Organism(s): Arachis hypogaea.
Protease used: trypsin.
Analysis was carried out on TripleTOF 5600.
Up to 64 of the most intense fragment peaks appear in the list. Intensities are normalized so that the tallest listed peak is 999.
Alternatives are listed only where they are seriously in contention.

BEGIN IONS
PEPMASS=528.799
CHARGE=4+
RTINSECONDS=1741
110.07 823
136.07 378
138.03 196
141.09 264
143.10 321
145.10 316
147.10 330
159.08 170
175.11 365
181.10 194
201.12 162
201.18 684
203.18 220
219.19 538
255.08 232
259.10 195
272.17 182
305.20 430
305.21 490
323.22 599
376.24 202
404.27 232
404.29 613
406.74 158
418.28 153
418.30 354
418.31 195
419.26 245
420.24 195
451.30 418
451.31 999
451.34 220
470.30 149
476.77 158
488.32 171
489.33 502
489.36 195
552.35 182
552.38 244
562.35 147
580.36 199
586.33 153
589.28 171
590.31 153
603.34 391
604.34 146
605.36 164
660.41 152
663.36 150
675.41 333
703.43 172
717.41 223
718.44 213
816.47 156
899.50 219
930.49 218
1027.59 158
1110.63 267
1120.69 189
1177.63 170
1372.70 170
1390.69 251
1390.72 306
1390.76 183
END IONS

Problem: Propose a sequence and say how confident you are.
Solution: [+304.2054]-LAWHSAGTFDVATK[+304.2054]
Match confidence: 0.99

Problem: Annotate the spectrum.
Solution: 451.31 -> y1, 419.26 -> y5^2+, 418.30 -> b1, 489.33 -> b2, 675.41 -> b3, 406.74 -> b4^2+, 899.50 -> b5, 1390.69 -> b10, 476.77 -> b6-H2O^2+, 1372.70 -> b10-H2O, 305.21 -> whole tag

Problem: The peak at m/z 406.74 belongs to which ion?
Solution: Ion b4^2+ is the peak at m/z 406.74: the first 4 residues (LAWH), charge 2+.

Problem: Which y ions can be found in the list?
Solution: y1 and y5.